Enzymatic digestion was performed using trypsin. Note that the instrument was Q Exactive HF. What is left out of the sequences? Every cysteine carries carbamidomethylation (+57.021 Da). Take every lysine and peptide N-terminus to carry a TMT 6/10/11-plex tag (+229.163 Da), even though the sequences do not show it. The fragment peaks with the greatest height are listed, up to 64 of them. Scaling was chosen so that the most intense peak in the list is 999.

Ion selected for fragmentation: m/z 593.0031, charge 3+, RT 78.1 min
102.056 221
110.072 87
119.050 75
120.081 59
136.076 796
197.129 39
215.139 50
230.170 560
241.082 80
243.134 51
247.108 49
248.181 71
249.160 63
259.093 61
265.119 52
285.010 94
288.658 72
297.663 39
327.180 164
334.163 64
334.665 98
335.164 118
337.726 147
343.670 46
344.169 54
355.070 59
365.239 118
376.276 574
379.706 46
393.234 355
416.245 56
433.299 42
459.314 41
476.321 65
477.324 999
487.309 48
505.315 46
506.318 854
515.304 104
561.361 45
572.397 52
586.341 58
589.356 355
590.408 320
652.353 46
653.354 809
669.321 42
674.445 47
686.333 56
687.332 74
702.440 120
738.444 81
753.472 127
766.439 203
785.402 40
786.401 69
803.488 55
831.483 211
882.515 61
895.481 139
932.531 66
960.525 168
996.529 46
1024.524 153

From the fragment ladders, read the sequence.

In neutral form, the 3+ precursor at m/z 593.0031 has a mass of 1775.987 Da.

The y series is read from the C-terminus and starts from water plus a proton (19.018):
y1 376.276: +357.258 = K(+229.16)
y2 477.324: +101.048 = T
y3 590.408: +113.084 = L/I
y4 753.472: +163.064 = Y
y5 882.515: +129.043 = E
Beyond the last y ion, up to the whole peptide (MH+): 894.48 = an unread stretch

Stepping through the b ions from the N-terminus, beginning from a proton (1.007):
b1 393.234: +392.227 = Y with the terminal +229.16
b2 506.318: +113.084 = L/I
b3 653.354: +147.036 = M(+15.99)
b4 766.439: +113.085 = L/I
b5 895.481: +129.042 = E
b6 1024.524: +129.043 = E

The matching peptide is YLM(ox)IEEYLTK; 1775.979 Da is its calculated mass. These steps cannot tell L from I.

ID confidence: firm, 99%
Peak assignments: Imm-E 102.056; Imm-Y 136.076; internal LT-H2O 197.129; internal LT 215.139; tag ion 230.170; internal EE-H2O 241.082; internal IE 243.134; internal EE 259.093; a1 365.239; y1 376.276; b1 393.234; y2-H2O 459.314; y2 477.324; b2 506.318; y3-H2O 572.397; b3-CH4SO 589.356; y3 590.408; b3 653.354; b4-CH4SO 702.440; a4 738.444; y4 753.472; b4 766.439; b5-CH4SO 831.483; y5 882.515; b5 895.481; b6-CH4SO 960.525; a6 996.529; b6 1024.524